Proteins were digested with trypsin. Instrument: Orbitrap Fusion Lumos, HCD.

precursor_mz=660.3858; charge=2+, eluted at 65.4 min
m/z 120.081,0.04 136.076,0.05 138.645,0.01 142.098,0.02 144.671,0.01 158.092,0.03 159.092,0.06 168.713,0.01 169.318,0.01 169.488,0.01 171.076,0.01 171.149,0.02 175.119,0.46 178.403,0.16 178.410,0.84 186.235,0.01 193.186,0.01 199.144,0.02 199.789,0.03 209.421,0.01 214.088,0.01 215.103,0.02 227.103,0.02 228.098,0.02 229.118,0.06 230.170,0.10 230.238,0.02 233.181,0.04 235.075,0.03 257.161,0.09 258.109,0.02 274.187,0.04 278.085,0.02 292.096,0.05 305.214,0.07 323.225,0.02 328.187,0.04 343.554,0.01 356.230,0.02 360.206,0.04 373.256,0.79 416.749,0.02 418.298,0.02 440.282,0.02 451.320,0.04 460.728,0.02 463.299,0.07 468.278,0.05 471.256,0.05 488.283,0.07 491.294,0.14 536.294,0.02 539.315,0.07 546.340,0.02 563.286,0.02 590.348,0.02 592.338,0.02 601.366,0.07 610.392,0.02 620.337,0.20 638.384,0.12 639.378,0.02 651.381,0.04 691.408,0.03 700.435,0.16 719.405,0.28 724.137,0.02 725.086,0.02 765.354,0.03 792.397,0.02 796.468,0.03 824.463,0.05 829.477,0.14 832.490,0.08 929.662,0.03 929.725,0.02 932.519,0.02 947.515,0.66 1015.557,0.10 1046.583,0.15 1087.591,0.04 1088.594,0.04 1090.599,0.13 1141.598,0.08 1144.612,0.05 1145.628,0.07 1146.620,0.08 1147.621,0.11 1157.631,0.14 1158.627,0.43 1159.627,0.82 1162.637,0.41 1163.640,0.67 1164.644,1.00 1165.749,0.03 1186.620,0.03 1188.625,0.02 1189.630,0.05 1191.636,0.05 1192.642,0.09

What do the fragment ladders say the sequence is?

For the precursor at m/z 660.3858 in charge state 2+, the neutral mass is 1318.757 Da.

y series, read from the C-terminus, starting from water plus a proton (19.018):
y1 175.119: +156.101 = R
y2 274.187: +99.068 = V
y3 373.256: +99.069 = V
y4 488.283: +115.027 = D
y5 601.366: +113.083 = L/I
y6 700.435: +99.069 = V
y7 829.477: +129.042 = E
Gap from the last y ion to MH+: 490.29 = W with the terminal +304.21

The b-ion series, read from the N-terminus, with a start of 1.007 (one proton):
b1 491.294: +490.287 = W with the terminal +304.21
b2 620.337: +129.043 = E
b3 719.405: +99.068 = V
b4 832.490: +113.085 = L/I
b5 947.515: +115.025 = D
b6 1046.583: +99.068 = V
Going from the last b ion to the whole peptide (MH+ minus water): 255.17 = a gap consistent with R + V

[+304.2071]-WEVIDVVR matches; calculated mass 1318.757 Da. The mass differences alone cannot distinguish L from I.

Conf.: high, 99%
Peaks accounted for: 158.09 is y1-NH3; 159.09 is imm. W; 175.12 is y1; 257.16 is y2-NH3; 274.19 is y2; 305.21 is cleaved tag; 328.19 is int. VID; 356.23 is y3-NH3; 373.26 is y3; 463.30 is a1; 471.26 is y4-NH3; 488.28 is y4; 491.29 is b1; 592.34 is a2; 601.37 is y5; 620.34 is b2; 651.38 is precursor-H2O^2; 691.41 is a3; 700.44 is y6; 719.41 is b3; 829.48 is y7; 832.49 is b4; 947.52 is b5; 1046.58 is b6